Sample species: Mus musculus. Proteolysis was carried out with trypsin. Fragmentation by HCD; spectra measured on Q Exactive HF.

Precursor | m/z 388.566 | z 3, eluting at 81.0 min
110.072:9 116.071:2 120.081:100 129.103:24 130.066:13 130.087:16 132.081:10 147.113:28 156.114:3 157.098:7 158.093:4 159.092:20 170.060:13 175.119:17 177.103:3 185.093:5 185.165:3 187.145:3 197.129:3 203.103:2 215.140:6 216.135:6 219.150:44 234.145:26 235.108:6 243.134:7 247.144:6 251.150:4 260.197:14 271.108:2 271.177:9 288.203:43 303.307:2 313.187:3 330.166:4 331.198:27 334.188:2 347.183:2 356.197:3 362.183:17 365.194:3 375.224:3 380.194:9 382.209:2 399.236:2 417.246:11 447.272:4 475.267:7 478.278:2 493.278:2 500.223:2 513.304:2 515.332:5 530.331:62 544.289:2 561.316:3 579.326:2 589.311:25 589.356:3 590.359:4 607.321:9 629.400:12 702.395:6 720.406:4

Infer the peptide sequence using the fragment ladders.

The neutral mass calculated from the precursor m/z 388.566 and charge 3+ is 1162.676 Da.

y series, C-terminal residue first, counted from water plus a proton (19.018):
y1 147.113: +128.095 = K
y2 234.145: +87.032 = S
y3 331.198: +97.053 = P
MH+ - last y ion: 832.49 = a stretch that the mass alone does not identify

Beginning at a proton (1.007), read the b ions from the N-terminus:
b2 243.134: +242.127 = tentatively E + L/I, or K + N, order unknown
b3 380.194: +137.060 = H
b4 493.278: +113.084 = L/I
b5 607.321: +114.043 = N
b6 720.406: +113.085 = L/I

Joining the ladders at b 720.406 and y 331.198: 113.09 = L/I

The steps fix [gap 242.127]HLNLLPSK, where a mass stands for residues that they leave open. Read L as L or I.

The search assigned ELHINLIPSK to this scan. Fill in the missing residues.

Gap 242.127 -> EL (242.127)
Calculated mass 1162.671 Da; observed 1162.676 Da.

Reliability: secure, 99%
Annotation: 110.072: imm(H) | 129.103: y1-H2O | 130.087: y1-NH3 | 147.113: y1 | 157.098: y3-H2O 2+ | 215.140: a2 | 216.135: y2-H2O | 234.145: y2 | 243.134: b2 | 247.144: b4 2+ | 313.187: y3-H2O | 331.198: y3 | 362.183: b3-H2O | 365.194: internal HIN | 380.194: b3 | 417.246: b7 2+ | 475.267: b4-H2O | 478.278: internal LHIN | 493.278: b4 | 579.326: a5 | 589.311: b5-H2O | 607.321: b5 | 702.395: b6-H2O | 720.406: b6